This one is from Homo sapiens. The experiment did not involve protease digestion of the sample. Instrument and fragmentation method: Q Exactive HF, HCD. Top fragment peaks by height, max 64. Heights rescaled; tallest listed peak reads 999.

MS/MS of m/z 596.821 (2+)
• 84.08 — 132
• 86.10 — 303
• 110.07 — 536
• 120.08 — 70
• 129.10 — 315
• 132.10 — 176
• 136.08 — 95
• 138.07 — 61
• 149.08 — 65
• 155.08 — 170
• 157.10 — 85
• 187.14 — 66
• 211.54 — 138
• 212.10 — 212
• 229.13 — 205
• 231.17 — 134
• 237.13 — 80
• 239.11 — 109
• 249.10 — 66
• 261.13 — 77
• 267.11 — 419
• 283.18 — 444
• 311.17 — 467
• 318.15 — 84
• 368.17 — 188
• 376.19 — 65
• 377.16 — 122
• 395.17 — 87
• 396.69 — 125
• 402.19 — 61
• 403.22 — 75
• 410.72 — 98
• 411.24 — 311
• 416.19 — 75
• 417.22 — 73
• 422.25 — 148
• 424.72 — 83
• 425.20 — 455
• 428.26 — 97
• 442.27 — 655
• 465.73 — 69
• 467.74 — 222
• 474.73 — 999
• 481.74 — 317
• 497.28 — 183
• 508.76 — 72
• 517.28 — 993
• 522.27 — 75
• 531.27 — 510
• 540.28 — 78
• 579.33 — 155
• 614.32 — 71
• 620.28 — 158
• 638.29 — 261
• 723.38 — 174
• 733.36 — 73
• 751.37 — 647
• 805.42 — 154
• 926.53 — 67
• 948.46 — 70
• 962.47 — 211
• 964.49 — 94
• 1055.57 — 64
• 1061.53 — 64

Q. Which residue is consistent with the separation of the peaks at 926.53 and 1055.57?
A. The spacing of 129.04 matches glutamate (E), whose residue mass is 129.04.

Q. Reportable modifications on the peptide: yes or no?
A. No, there is none to report.

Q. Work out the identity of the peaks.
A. {"132.10": "y1", "231.17": "y2", "442.27": "y5", "926.53": "y9", "1055.57": "y10", "267.11": "b2", "395.17": "b3", "638.29": "b5", "751.37": "b6", "376.19": "b6^2+", "424.72": "b7^2+", "962.47": "b9", "481.74": "b9^2+", "1061.53": "b10", "531.27": "b10^2+", "249.10": "b2-H2O", "377.16": "b3-H2O", "620.28": "b5-H2O", "733.36": "b6-H2O", "522.27": "b10-H2O^2+", "239.11": "a2", "723.38": "a6", "129.10": "internal GV-CO", "155.08": "internal PG", "157.10": "internal GV", "212.10": "internal PGG", "311.17": "internal PGGV", "84.08": "imm(K-NH3)", "86.10": "imm(L/I)", "110.07": "imm(H)"}

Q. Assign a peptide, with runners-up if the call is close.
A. HEQKDIPGGVL
Est. probability: 99%
Not ruled out: nothing close